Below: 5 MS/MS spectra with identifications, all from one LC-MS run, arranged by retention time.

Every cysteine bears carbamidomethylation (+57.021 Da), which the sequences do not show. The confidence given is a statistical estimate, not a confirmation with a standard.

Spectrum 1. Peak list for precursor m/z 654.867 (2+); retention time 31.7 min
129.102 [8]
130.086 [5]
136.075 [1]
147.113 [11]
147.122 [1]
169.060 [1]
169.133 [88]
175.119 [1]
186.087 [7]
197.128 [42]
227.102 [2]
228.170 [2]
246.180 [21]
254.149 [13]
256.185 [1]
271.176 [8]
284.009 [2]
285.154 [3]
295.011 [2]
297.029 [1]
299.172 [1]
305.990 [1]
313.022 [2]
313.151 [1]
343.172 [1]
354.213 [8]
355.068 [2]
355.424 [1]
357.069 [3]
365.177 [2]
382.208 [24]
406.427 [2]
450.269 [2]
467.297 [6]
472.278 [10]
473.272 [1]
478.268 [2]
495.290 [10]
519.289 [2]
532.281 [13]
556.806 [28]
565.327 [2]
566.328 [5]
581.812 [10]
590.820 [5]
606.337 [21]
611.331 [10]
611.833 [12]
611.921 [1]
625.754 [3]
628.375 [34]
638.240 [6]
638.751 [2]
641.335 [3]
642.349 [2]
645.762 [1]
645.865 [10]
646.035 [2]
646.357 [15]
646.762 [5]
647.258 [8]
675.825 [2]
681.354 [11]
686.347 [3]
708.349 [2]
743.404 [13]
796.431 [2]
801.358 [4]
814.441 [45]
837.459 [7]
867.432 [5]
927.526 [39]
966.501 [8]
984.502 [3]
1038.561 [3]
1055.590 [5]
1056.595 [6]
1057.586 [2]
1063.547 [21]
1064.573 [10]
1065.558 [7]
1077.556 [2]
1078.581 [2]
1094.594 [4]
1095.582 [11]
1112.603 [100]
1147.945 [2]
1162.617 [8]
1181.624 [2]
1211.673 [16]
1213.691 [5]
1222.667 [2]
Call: PVGQLADRPEVK, probability 0.99
Marked peaks:
129.102	y1-H2O+
130.086	y1-NH3+
147.113	y1+
169.133	a2+
186.087	internal-GQ
197.128	b2+
227.102	internal-PE
228.170	y2-H2O+
246.180	y2+
254.149	b3+
285.154	internal-VGQ
299.172	internal-GQL
343.172	internal-ADR
354.213	a4+
365.177	b4-NH3+
382.208	b4+
467.297	a5+
472.278	y4+
478.268	b5-NH3+
495.290	b5+
519.289	y9-H2O++
532.281	b10++
556.806	y10++
566.328	b6+
581.812	b11++
606.337	y11++
628.375	y5+
645.865	precursor-H2O++
646.357	precursor-NH3++
681.354	b7+
743.404	y6+
796.431	y7-H2O+
814.441	y7+
837.459	b8+
927.526	y8+
1038.561	y9-NH3+
1055.590	y9+
1063.547	b10+
1094.594	y10-H2O+
1095.582	y10-NH3+
1112.603	y10+
1162.617	b11+
1211.673	y11+

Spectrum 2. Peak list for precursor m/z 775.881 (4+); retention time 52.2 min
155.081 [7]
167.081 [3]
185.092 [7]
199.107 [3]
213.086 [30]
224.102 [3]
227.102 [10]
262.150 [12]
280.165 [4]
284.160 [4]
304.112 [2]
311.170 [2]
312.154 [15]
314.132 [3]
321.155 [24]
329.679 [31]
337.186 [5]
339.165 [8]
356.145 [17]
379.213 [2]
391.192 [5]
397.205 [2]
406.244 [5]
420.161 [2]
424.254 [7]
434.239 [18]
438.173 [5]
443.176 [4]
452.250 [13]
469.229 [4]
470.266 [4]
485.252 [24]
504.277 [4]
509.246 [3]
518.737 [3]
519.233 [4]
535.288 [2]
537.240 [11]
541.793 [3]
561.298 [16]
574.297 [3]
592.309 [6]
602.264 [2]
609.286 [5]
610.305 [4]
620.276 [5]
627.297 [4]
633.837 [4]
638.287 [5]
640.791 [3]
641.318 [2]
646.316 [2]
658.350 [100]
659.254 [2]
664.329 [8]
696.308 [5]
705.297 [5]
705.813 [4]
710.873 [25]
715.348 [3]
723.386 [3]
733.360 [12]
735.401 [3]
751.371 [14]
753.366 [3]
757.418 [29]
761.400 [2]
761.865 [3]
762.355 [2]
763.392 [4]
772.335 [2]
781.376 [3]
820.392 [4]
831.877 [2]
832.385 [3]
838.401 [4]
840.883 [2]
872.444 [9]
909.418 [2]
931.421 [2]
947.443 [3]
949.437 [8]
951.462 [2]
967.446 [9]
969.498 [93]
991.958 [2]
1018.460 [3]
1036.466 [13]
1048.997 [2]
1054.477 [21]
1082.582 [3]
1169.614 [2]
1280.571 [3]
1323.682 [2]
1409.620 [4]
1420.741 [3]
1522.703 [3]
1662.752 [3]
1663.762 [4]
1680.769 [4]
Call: ENGHVTISESPEELGTPGPSLPDVPGIESR, probability 0.99
Marked peaks:
155.081	internal-PG
167.081	internal-SP-H2O
185.092	internal-SP
199.107	internal-TP
213.086	internal-PD
227.102	internal-PE
262.150	y2+
304.112	internal-SES
312.154	internal-PDV
314.132	internal-ESP
329.679	y6++
339.165	internal-PGPS
356.145	internal-PEE
379.213	y7++
391.192	y3+
397.205	internal-PGIE
420.161	b4-H2O+
438.173	b4+
443.176	internal-ESPE
452.250	internal-PGPSL
469.229	internal-PEEL
485.252	y9++
504.277	y4+
509.246	a5+
518.737	b10-H2O++
519.233	b5-H2O+
537.240	b5+
541.793	y10++
561.298	y5+
620.276	b6-H2O+
627.297	internal-PEELGT
633.837	y12++
638.287	b6+
640.791	b12++
641.318	y6-NH3+
658.350	y6+
696.308	b13-H2O++
710.873	y14++
733.360	b7-H2O+
751.371	b7+
757.418	y7+
761.400	y15++
820.392	b8-H2O+
831.877	b16-H2O++
832.385	b16-H2O++ M+1
838.401	b8+
840.883	b16++
872.444	y8+
909.418	b18-NH3++
949.437	b9-H2O+
967.446	b9+
969.498	y9+
1036.466	b10-H2O+
1054.477	b10+
1082.582	y10+
1169.614	y11+
1280.571	b12+
1323.682	y13+
1409.620	b13+
1420.741	y14+
1522.703	b14+
1662.752	b16-H2O+
1663.762	b16-H2O+ M+1
1680.769	b16+

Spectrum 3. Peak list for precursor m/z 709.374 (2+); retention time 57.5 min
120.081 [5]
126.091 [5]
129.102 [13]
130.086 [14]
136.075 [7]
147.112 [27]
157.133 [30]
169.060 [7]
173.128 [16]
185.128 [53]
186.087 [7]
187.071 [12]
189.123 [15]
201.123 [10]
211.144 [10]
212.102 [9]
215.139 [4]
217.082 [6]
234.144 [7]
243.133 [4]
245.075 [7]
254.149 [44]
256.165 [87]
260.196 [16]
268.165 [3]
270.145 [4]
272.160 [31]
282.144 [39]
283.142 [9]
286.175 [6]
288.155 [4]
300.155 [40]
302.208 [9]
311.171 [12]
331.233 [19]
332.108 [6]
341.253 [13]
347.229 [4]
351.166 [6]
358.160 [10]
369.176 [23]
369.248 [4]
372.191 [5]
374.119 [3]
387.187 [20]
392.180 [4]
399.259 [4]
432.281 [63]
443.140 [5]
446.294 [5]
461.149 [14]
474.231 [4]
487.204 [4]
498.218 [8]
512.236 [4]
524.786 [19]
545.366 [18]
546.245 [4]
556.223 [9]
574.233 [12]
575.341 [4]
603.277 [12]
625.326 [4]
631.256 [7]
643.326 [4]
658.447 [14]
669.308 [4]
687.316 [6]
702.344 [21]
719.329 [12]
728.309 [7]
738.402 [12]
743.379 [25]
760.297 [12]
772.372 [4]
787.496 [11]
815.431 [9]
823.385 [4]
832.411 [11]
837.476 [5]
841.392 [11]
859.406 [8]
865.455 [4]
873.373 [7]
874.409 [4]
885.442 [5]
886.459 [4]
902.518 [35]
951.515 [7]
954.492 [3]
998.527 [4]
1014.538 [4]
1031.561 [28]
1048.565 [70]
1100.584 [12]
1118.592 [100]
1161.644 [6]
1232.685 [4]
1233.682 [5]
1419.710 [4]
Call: [+42.0106]-GSISEDELITAIK, probability 0.99
Marked peaks:
129.102	y1-H2O+
130.086	y1-NH3+
147.112	y1+
157.133	internal-AI-CO
169.060	b2-H2O+
173.128	internal-SI-CO
185.128	internal-AI
187.071	b2+
201.123	internal-SI
215.139	internal-IT
217.082	internal-SE
243.133	internal-EL
245.075	internal-ED
260.196	y2+
268.165	internal-ITA-H2O
270.145	internal-SIS-H2O
272.160	a3+
282.144	b3-H2O+
286.175	internal-ITA
288.155	internal-SIS
300.155	b3+
331.233	y3+
332.108	internal-SED
358.160	internal-DEL
369.176	b4-H2O+
374.119	internal-EDE
387.187	b4+
399.259	internal-LITA
432.281	y4+
461.149	internal-SEDE
487.204	internal-EDEL
498.218	b5-H2O+
545.366	y5+
631.256	b6+
658.447	y6+
760.297	b7+
787.496	y7+
902.518	y8+
1014.538	y9-NH3+
1031.561	y9+
1100.584	y10-H2O+
1118.592	y10+

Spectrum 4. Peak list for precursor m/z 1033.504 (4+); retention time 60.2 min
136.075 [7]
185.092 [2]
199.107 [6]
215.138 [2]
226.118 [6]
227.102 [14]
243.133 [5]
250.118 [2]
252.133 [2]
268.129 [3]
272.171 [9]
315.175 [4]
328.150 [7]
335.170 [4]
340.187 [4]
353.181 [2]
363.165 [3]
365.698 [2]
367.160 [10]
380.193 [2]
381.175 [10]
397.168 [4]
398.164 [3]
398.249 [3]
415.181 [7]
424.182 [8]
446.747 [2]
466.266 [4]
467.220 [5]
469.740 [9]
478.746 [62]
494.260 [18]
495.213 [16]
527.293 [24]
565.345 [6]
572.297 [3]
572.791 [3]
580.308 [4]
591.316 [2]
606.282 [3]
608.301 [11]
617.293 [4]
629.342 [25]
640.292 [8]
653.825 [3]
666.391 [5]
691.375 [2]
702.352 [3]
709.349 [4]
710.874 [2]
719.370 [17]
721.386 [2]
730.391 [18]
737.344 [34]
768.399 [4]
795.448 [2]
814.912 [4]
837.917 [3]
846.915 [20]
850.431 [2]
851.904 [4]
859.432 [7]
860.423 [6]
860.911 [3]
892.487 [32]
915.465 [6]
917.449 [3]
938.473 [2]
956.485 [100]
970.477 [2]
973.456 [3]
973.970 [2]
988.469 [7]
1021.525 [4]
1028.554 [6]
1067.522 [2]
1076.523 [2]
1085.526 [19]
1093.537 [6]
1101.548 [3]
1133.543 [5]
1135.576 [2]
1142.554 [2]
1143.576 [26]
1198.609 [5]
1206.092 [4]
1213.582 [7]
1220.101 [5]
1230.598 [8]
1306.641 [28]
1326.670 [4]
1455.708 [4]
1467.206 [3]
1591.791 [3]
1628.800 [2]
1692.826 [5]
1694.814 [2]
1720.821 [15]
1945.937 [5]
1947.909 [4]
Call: RGLAEPGSFLDYPSTEPQPGPELPPGDGALEPETPM[+15.9949]LPR, probability 0.99
Marked peaks:
136.075	Y immonium
185.092	internal-PS
199.107	internal-TP
215.138	internal-EL-CO
226.118	internal-PQ
227.102	internal-EP
243.133	internal-EL
252.133	internal-PGP
272.171	y2+
315.175	y5++
328.150	internal-TEP
340.187	internal-PEL
365.698	y6++
367.160	internal-PPGD
380.193	internal-PQPG
381.175	internal-PGPE
398.164	internal-PGDGA
398.249	b4+
415.181	internal-PSTE
424.182	internal-PPGDG
446.747	y8-CH4SO++
469.740	y8-H2O++
478.746	y8++
494.260	internal-PGPEL
527.293	b5+
565.345	y5-CH4SO+
572.297	b11++
591.316	internal-PGPELP
606.282	internal-PQPGPE
617.293	internal-PGSFLD
629.342	y5+
640.292	internal-PSTEPQ
653.825	b12++
666.391	y6-CH4SO+
702.352	b13++
730.391	y6+
737.344	b14-NH3++
768.399	b8+
814.912	y16-CH4SO++
837.917	y16-H2O++
846.915	y16++
851.904	b16-H2O++
859.432	y7+
860.911	b16++
892.487	y8-CH4SO+
915.465	b9+
938.473	y8-H2O+
956.485	y8+
973.456	b18++
1021.525	y9-CH4SO+
1028.554	b10+
1067.522	y9-H2O+
1085.526	y9+
1093.537	y21++
1143.576	b11+
1198.609	y10+
1206.092	y23++
1220.101	b23++
1306.641	b12+
1326.670	y12+
1467.206	b29++
1692.826	y16+
1720.821	b16+
1945.937	b18+

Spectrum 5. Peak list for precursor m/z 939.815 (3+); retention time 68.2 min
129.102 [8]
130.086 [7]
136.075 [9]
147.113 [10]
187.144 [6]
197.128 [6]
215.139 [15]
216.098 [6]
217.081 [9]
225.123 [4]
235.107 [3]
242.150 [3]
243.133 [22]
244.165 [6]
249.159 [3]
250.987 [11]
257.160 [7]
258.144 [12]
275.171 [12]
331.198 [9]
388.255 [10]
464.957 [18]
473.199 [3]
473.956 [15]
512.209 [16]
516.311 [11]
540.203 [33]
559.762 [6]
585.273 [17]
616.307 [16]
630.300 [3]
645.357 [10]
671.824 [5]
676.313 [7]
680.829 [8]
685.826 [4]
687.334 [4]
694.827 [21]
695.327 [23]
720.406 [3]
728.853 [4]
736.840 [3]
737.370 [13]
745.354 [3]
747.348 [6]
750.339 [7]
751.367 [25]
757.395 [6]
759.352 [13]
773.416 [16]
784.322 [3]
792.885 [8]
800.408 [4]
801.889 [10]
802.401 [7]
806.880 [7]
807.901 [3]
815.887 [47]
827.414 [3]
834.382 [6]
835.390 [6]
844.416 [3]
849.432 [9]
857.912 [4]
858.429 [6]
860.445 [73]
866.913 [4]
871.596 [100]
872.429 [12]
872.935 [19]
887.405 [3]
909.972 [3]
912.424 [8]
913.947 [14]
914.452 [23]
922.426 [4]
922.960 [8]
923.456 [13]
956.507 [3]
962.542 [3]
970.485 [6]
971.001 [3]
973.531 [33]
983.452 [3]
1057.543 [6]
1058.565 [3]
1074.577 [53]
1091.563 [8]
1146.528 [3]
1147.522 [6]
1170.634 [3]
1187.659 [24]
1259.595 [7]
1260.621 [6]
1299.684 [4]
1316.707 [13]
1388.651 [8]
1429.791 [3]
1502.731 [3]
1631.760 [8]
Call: TDEGHPFKAYLELEITLSQEQIQK, probability 0.99
Marked peaks:
129.102	y1-H2O+
130.086	y1-NH3+
136.075	Y immonium
147.113	y1+
187.144	internal-IT-CO
197.128	internal-IT-H2O
215.139	internal-IT
216.098	internal-SQ
217.081	b2+
225.123	internal-LE-H2O
235.107	internal-AY
242.150	internal-QI
243.133	internal-LE
257.160	y2-H2O+
258.144	y2-NH3+
275.171	y2+
388.255	y3+
473.199	internal-SQEQ
512.209	a5+
516.311	y4+
540.203	b5+
630.300	b11++
645.357	y5+
685.826	b12-H2O++
694.827	b12++
695.327	b12++ M+1
720.406	internal-PFKAYL
751.367	b13++
773.416	y6+
784.322	b7+
806.880	b14-H2O++
815.887	b14++
860.445	y7+
872.429	b15++
872.935	b15++ M+1
912.424	b8+
913.947	b16-H2O++
914.452	b16-NH3++
922.960	b16++
923.456	b16++ M+1
956.507	y8-NH3+
970.485	b17-H2O++
971.001	b17-NH3++
973.531	y8+
983.452	b9+
1057.543	y9-NH3+
1074.577	y9+
1146.528	b10+
1170.634	y10-NH3+
1187.659	y10+
1259.595	b11+
1299.684	y11-NH3+
1316.707	y11+
1388.651	b12+
1429.791	y12+

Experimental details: The sample was sourced from Homo sapiens. The peptides result from digestion with trypsin. Fragmentation = HCD.